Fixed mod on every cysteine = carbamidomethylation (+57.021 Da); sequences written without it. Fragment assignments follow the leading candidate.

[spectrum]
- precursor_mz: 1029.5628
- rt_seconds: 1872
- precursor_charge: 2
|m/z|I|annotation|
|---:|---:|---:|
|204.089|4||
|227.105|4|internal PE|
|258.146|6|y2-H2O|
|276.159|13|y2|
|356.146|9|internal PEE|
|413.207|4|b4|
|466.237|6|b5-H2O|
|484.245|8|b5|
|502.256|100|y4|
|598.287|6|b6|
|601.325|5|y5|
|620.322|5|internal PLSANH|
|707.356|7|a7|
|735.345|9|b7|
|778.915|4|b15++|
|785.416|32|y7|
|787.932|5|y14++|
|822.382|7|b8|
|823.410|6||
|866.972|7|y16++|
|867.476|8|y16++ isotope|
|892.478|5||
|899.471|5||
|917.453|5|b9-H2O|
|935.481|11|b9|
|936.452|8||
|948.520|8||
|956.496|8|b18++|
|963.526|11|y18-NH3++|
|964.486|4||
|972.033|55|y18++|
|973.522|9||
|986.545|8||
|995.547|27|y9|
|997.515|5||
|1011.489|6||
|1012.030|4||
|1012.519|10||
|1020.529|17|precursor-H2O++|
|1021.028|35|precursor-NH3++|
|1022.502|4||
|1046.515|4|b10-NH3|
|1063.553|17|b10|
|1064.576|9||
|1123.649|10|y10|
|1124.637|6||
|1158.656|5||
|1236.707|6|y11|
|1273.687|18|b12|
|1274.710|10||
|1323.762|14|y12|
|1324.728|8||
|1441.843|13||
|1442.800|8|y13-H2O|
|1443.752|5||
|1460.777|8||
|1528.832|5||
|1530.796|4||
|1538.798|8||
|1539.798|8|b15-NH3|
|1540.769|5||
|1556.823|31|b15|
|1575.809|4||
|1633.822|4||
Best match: DPLSANHSLKPLPSVPEEK [firm, 99%]
Molecular formula: C91H148N24O30
Monoisotopic mass: 2057.0793 Da
Precursor mass error: +15.4 ppm
Matched intensity: 74%
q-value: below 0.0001
Source protein: Serine/threonine-protein kinase PAK 2 (PAK2, Q13177)
Organism: Homo sapiens
Precursor neutral mass: 2057.111 Da
Stretches of unproven order: P2-L3, P11-L12, P13-S14, P16-E17

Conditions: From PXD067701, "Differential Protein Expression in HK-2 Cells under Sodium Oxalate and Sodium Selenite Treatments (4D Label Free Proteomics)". The analysed material came from Homo sapiens. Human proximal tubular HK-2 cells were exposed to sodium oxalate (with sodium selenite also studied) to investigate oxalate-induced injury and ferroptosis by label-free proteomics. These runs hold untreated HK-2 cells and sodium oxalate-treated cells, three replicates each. Sample conditions: strain: HK-2; material: cells. Digestion enzyme: trypsin. MS/MS on Q Exactive, fragmentation by HCD.